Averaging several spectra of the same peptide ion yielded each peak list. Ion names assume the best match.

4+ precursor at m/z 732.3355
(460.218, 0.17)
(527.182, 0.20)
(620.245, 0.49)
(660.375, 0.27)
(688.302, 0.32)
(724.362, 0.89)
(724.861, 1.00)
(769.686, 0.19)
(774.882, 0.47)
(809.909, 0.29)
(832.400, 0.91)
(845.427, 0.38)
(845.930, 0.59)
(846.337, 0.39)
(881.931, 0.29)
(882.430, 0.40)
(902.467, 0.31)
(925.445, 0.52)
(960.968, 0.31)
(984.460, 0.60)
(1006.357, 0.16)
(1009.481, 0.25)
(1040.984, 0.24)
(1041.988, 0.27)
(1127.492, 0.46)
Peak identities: 688.30 y6, 1009.48 y9 +ALH, 724.36 y13++, 774.88 y14++ +T, 832.40 y15++ +D, 881.93 y16++ +V, 925.45 y17++ +S, 960.97 y18++ +A, 1040.98 y19++ +C[+57.0215], 769.69 y21+++ +PE, 460.22 b4, 620.25 b5 +C[+57.0215], 846.34 b7 +PE, 1006.36 b8 +C[+57.0215], 724.86 y13++ iso1, 882.43 y16++ iso1
Leading candidate: VMTQC[+57.0215]PEC[+57.0215]ASVDTPILDALHTMHDGK [90%]
Molecular formula: C121H196N34O42S4 | Monoisotopic mass: 2925.3129 Da | Intensity explained: 67% | Residues whose order the peaks leave open: V1-Q4, P6-E7, P14-D17, A18-H20, T21-K26

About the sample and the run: This one is from Zea mays. Fragmentation was done with CID.